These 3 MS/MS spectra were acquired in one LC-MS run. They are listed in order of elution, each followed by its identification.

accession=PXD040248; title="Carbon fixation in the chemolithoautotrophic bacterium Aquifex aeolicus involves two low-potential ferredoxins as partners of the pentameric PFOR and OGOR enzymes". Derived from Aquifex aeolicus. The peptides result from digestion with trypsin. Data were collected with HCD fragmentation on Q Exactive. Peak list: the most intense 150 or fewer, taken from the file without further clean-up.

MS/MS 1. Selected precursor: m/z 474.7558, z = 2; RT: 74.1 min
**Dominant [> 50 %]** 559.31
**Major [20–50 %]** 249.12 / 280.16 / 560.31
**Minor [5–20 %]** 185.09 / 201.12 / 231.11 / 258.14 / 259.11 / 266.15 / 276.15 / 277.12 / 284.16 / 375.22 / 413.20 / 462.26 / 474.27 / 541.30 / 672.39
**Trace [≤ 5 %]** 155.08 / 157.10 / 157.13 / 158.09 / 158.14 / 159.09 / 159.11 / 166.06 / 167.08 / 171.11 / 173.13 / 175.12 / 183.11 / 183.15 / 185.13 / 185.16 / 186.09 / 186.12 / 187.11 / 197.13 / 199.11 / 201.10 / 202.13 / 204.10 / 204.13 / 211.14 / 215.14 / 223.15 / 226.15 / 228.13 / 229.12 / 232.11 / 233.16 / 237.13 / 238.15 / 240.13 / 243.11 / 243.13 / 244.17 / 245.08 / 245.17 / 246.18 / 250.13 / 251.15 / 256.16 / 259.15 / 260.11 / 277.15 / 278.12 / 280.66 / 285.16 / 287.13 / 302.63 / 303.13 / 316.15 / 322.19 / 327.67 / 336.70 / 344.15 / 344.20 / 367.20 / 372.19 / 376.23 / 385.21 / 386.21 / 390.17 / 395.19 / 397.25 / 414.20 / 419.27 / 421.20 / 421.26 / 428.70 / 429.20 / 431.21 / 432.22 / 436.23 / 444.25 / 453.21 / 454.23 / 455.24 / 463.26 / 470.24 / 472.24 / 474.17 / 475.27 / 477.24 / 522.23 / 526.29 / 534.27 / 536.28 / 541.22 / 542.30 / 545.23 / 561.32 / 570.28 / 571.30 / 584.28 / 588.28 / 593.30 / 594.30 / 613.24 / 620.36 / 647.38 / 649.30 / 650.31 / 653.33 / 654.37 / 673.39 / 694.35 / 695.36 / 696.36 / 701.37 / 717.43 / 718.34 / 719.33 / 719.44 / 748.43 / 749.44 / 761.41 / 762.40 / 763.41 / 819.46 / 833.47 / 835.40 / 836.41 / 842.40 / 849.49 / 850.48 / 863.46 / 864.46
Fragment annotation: int PS-CO (157.10); int SV-CO (159.11); int PS-H2O (167.08); int IP-CO (183.15); int PS (185.09); int SV (187.11); int VE-CO (201.12); int VE-CO 13C (202.13); int IP (211.14); int VE (229.12); a2 (249.12); a2 13C (250.13); y2-H2O (258.14); b2-H2O (259.11); y2-H2O 13C (259.15); b2-H2O 13C (260.11); int PSV-H2O (266.15); y2 (276.15); b2 (277.12); b2 13C (278.12); y5++ (280.16); y5++ 13C (280.66); int PSV (284.16); int PSV 13C (285.16); int SVE (316.15); y6++ (336.70); b3-H2O (372.19); y3 (375.22); y3 13C (376.23); int IPSV (397.25); int PSVE (413.20); int PSVE 13C (414.20); y4-H2O (444.25); y4 (462.26); y4 13C (463.26); y5-H2O (541.30); y5-H2O 13C (542.30); y5 (559.31); y5 13C (560.31); y5 13C2 (561.32); y6 (672.39); y6 13C (673.39); y7 (819.46)
Possible sequences:
  EFIPSVEK - very strong, 99%

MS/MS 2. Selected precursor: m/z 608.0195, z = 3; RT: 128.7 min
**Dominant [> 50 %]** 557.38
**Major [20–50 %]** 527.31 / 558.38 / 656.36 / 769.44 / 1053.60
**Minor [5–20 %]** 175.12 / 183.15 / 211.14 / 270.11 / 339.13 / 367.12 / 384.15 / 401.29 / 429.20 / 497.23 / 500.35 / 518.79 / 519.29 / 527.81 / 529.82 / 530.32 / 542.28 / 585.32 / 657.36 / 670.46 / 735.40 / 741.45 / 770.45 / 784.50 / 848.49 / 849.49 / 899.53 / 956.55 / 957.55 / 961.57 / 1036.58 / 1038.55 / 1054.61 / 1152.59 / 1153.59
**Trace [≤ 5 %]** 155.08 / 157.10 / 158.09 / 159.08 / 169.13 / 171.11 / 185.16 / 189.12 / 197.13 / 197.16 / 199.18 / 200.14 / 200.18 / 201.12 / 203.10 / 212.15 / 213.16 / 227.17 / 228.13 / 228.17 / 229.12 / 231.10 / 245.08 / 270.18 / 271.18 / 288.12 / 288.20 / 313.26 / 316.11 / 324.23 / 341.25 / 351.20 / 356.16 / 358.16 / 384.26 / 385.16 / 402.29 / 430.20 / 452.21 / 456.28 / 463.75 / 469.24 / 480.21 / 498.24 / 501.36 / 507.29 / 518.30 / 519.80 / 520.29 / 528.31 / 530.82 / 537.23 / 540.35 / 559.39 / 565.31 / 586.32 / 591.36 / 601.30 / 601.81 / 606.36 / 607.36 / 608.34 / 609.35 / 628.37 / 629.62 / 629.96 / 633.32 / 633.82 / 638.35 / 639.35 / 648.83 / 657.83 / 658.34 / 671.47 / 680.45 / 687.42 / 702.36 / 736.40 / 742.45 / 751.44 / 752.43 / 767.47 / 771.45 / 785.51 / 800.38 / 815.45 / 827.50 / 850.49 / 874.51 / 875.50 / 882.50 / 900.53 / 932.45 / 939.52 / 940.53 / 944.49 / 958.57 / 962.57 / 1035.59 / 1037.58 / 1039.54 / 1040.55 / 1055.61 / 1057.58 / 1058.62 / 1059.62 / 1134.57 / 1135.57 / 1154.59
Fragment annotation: int PG (155.08); int GV (157.10); y1-NH3 (158.09); int IG (171.11); y1 (175.12); int VL-CO (185.16); int LL-CO (199.18); int NI-CO (200.14); a2 (200.18); int LD-CO (201.12); b2-NH3 (211.14); b2-NH3 13C (212.15); int VL (213.16); int LL (227.17); int NI (228.13); b2 (228.17); int LD (229.12); int DE (245.08); int PGD (270.11); int IGV (270.18); y2-NH3 (271.18); y2 (288.20); a3 (313.26); int DEA (316.11); b3-NH3 (324.23); b3 (341.25); int LDE (358.16); int PGDN (384.15); y3-NH3 (384.26); int PGDN 13C (385.16); y3 (401.29); y3 13C (402.29); int LDEA (429.20); int LDEA 13C (430.20); b4 (456.28); int PGDNI (497.23); int PGDNI 13C (498.24); y4 (500.35); y4 13C (501.36); y10-H2O++ (518.30); y10-NH3++ (518.79); y10-NH3++ 13C (519.29); y10-NH3++ 13C2 (519.80); y10++ (527.31); y10++ 13C (527.81); y10++ 13C2 (528.31); y5-NH3 (540.35); y5 (557.38); y5 13C (558.38); y5 13C2 (559.39); b5 (585.32); b5 13C (586.32); a6 (628.37); b6-H2O (638.35); b6 (656.36); b6 13C (657.36); y6 (670.46); y6 13C (671.47); a7 (741.45); a7 13C (742.45); b7-H2O (751.44); y7-NH3 (767.47); b7 (769.44); b7 13C (770.45); b7 13C2 (771.45); y7 (784.50); y7 13C (785.51); b8-H2O (848.49); b8-H2O 13C (849.49); b8-H2O 13C2 (850.49); y8-NH3 (882.50); y8 (899.53); y9-NH3 (939.52); y9-NH3 13C (940.53); y9 (956.55); y9 13C (957.55); y10-H2O (1035.59); y10-NH3 (1036.58); y10-NH3 13C (1037.58); b10 (1038.55); y10 (1053.60); y10 13C (1054.61); y10 13C2 (1055.61); b11-H2O (1134.57); b11-H2O 13C (1135.57); b11 (1152.59); b11 13C (1153.59); b11 13C2 (1154.59)
Possible sequences:
  KVLDEALPGDNIGVLLR - very strong, 99%

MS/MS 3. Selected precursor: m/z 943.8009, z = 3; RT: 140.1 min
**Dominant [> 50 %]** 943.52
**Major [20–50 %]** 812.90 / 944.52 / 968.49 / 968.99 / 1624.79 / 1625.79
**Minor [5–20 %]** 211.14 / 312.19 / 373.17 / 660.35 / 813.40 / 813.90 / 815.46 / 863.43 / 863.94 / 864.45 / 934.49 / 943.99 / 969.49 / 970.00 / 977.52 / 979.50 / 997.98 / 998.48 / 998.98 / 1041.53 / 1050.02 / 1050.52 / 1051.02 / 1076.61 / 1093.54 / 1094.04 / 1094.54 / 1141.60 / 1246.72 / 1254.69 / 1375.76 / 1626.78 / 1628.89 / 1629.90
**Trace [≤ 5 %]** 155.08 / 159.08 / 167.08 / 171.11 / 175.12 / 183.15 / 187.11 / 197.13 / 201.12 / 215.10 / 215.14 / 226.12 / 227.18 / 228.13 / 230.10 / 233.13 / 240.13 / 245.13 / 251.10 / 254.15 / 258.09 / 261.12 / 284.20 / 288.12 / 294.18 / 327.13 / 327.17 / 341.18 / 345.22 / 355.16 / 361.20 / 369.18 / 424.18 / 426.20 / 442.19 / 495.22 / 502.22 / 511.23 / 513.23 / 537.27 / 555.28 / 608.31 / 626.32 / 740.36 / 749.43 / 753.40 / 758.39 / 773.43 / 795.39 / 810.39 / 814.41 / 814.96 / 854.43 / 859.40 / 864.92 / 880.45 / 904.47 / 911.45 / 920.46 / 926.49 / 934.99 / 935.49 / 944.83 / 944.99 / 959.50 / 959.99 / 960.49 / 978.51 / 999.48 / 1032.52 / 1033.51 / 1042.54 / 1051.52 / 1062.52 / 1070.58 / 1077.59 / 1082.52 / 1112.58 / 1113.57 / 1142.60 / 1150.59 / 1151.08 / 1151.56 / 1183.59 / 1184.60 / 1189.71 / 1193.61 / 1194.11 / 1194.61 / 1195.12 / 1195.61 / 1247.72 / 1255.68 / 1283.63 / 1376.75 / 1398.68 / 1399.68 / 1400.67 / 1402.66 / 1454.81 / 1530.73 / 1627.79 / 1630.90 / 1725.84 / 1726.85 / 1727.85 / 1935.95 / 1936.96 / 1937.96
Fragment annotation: b2 (159.08); int LG (171.11); y1 (175.12); int PI-CO (183.15); int SV (187.11); int IT-H2O (197.13); int SI (201.12); int PI (211.14); int VD (215.10); int IT (215.14); int PQ (226.12); int YP-CO (233.13); b3-H2O (240.13); int SY (251.10); int YP (261.12); int SEA (288.12); int PIT-H2O (294.18); int PIT (312.19); int TPQ (327.17); b4-H2O (355.16); y2 (361.20); b4 (373.17); b5-H2O (426.20); int PQSE (442.19); b6-H2O (513.23); b7-H2O (626.32); y5 (660.35); y6 (773.43); y14++ (812.90); y14++ 13C (813.40); y14++ 13C2 (813.90); y14++ 13C3 (814.41); y15-H2O++ (854.43); y15++ (863.43); y15++ 13C (863.94); y7 (904.47); y16-NH3++ (911.45); y17-H2O++ (959.50); y17-NH3++ (959.99); y17-NH3++ 13C (960.49); y17++ (968.49); y17++ 13C (968.99); y17++ 13C2 (969.49); y17++ 13C3 (970.00); y8 (1041.53); y8 13C (1042.54); y18++ (1050.02); y18++ 13C (1050.52); y18++ 13C2 (1051.02); y18++ 13C3 (1051.52); y19++ (1093.54); y19++ 13C (1094.04); y19++ 13C2 (1094.54); y9 (1112.58); y10 (1183.59); y10 13C (1184.60); y21++ (1193.61); y21++ 13C (1194.11); y21++ 13C2 (1194.61); y21++ 13C3 (1195.12); y12 (1399.68); y14 (1624.79); y14 13C (1625.79); y15 (1725.84); y15 13C (1726.85); y15 13C2 (1727.85); y17 (1935.95); y17 13C (1936.96); y17 13C2 (1937.96)
Possible sequences:
  ASVDASISYPITPQSEAAHMLGELWR - very strong, 99%
Likely co-fragmented peptide: C[+57.0215]PPGVEGIVIDVQVFTR [z=2] - b2 (258.09); b5 (511.23); y6 (749.43); y7 (864.45); y9 (1076.61); y11 (1246.72); y12 (1375.76); y15 (1628.89)